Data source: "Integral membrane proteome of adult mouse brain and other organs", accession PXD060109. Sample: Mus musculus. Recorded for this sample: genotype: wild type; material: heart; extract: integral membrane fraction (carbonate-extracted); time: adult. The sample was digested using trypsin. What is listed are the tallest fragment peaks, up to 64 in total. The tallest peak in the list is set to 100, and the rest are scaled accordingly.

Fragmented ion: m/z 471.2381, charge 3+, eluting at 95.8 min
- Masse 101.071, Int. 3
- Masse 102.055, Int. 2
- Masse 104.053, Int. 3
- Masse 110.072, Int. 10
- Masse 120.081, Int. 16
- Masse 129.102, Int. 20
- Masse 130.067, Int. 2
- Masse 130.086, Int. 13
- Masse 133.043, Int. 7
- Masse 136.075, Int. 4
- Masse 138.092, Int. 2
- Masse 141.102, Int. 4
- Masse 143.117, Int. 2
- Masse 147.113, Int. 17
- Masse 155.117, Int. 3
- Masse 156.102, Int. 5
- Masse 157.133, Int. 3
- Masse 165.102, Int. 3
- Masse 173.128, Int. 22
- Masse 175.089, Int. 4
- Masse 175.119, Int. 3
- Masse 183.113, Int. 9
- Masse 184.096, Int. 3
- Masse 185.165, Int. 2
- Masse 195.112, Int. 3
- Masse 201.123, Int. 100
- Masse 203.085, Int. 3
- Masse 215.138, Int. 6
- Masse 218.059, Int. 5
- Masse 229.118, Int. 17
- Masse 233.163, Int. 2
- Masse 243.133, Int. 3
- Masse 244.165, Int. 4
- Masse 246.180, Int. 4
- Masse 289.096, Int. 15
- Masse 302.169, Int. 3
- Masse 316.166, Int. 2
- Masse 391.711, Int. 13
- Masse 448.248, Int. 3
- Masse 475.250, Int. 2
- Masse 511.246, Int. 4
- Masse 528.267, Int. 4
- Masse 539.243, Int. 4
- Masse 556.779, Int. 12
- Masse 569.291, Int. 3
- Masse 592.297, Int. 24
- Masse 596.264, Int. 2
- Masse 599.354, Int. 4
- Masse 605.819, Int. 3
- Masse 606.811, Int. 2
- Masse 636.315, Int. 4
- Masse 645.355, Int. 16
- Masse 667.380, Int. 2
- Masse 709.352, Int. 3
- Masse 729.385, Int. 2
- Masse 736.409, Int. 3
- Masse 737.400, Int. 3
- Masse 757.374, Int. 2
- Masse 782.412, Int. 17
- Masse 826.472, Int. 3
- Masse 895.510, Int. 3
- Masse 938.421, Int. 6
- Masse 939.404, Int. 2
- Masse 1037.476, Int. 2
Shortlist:
  DLAGC[Carbamidomethyl]IHGLS[Formyl]NVK | fairly high, 85%
Modifications: carbamidomethylation on C5 and formylation on S10 | Precursor mass error: -0.1 ppm | Matched intensity: 63% | Organism: Mus musculus
Identified fragments:
- y1, 147.11
- y2, 246.18
- y4, 475.25
- y6, 645.36
- y7, 782.41
- y7 2+, 391.71
- y8 2+, 448.25
- y9 2+, 528.27
- y10 2+, 556.78
- y11 2+, 592.30
- b2, 229.12
- y1-H2O, 129.10
- y1-NH3, 130.09
- a2, 201.12
- GC[Carbamidomethyl] internal, 218.06
- AGC[Carbamidomethyl] internal, 289.10
- immonium H, 110.07
- immonium C(cam), 133.04